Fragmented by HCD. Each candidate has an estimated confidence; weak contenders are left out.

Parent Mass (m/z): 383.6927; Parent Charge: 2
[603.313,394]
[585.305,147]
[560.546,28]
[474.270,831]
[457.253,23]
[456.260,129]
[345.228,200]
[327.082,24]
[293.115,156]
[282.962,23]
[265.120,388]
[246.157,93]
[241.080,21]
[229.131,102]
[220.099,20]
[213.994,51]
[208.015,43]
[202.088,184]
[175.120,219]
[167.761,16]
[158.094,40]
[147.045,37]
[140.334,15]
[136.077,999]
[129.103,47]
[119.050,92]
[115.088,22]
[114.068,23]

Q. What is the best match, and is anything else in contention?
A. YEEVAR
Match confidence: secure

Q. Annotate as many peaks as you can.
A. 175.12 y1 +R | 246.16 y2 +A | 345.23 y3 +V | 474.27 y4 +E | 603.31 y5 +E | 293.12 b2 +YE | 158.09 y1-NH3 | 229.13 y2-NH3 | 456.26 y4-H2O | 585.31 y5-H2O | 265.12 a2 | 136.08 Y immonium